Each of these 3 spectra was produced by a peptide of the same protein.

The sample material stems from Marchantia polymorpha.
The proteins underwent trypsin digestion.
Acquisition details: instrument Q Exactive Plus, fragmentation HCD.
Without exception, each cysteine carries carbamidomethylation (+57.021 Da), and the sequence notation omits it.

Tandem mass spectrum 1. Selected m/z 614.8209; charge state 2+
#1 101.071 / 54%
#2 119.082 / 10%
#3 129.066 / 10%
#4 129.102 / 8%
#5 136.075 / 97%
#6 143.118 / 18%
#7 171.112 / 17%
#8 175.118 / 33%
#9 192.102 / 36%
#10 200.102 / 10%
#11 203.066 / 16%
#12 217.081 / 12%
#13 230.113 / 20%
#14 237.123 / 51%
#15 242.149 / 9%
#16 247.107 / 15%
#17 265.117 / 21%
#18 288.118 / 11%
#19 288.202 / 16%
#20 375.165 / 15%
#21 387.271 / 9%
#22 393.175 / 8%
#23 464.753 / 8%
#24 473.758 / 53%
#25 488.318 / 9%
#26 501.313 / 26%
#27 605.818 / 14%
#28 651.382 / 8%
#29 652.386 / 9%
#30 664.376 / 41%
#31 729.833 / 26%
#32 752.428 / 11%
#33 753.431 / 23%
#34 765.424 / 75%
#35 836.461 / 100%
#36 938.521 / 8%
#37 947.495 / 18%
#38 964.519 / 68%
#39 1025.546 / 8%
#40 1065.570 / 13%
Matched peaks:
175.118	y(1)
288.202	y(2)
387.271	y(3)
501.313	y(4)
664.376	y(5)
765.424	y(6)
836.461	y(7)
964.519	y(8)
1065.570	y(9)
265.117	b(2)
393.175	b(3)
947.495	y(8)-17
473.758	y(8)-18(2+)
247.107	b(2)-18
375.165	b(3)-18
237.123	a(2)
605.818	prec-18(2+)
200.102	internal QA
230.113	internal TQ
101.071	imm. Q
136.075	imm. Y
Putative IDs:
1) YTQATYNVLR (99%)

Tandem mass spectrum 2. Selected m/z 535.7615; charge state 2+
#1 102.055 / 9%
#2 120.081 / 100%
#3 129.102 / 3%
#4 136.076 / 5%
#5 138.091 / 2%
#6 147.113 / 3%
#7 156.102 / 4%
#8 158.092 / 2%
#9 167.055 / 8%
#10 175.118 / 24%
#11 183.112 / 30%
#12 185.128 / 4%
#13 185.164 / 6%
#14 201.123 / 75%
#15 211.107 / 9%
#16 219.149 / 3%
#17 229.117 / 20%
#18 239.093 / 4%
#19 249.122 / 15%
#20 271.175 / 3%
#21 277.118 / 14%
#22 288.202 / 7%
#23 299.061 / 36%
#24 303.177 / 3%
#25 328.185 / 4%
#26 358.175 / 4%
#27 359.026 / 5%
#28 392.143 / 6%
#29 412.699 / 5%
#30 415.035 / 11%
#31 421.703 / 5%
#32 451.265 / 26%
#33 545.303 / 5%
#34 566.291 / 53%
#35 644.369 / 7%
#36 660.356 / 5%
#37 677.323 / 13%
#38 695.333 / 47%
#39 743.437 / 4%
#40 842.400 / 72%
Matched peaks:
175.118	y(1)
288.202	y(2)
451.265	y(3)
566.291	y(4)
695.333	y(5)
842.400	y(6)
421.703	y(6)(2+)
229.117	b(2)
158.092	y(1)-17
271.175	y(2)-17
677.323	y(5)-18
412.699	y(6)-18(2+)
211.107	b(2)-18
358.175	b(3)-18
102.055	a(1)
201.123	a(2)
249.122	internal FE-28
277.118	internal FE
392.143	internal FED
120.081	imm. F
136.076	imm. Y
Putative IDs:
1) EVFEDYLR (99%)

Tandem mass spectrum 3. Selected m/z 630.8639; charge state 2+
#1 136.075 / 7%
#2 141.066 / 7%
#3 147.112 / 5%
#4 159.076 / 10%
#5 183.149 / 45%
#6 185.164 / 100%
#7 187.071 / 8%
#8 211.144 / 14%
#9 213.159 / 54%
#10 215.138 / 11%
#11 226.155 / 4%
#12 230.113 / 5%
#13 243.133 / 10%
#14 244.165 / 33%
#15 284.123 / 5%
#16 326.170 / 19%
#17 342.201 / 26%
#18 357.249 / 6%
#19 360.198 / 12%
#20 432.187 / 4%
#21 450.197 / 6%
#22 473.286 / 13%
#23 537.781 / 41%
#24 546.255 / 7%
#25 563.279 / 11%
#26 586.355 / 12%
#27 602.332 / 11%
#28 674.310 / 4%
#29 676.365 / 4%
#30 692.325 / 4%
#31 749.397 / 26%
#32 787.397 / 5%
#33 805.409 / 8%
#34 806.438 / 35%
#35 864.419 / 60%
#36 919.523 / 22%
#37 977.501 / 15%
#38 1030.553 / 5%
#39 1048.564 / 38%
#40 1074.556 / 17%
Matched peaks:
147.112	y(1)
244.165	y(2)
357.249	y(3)
586.355	y(5)
806.438	y(7)
919.523	y(8)
1048.564	y(9)
213.159	b(2)
342.201	b(3)
226.155	y(2)-18
1030.553	y(9)-18
185.164	a(2)
183.149	internal IP-28
211.144	internal IP
215.138	internal IE-28
230.113	internal TQ
243.133	internal IE
450.197	internal GYTQ
136.075	imm. Y
Putative IDs:
1) VIELGYTQIPK (99%)
Further peaks fit a co-eluting peptide: GEPIDFELGAGR, 2+, precursor 630.82. Ions: b(2) 187.071, b(3) 284.123, y(4) 360.198, y(7) 749.397, y(8) 864.419, y(9) 977.501, y(10) 1074.556

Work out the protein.
PPPDE domain-containing protein (AXG93_167s1330, A0A176WQP1).

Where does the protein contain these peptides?
VIELGYTQIPK (69-79), EVFEDYLR (80-87), YTQATYNVLR (93-102).

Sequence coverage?
Residues covered: 29; residues in the protein: 297; coverage: 10%.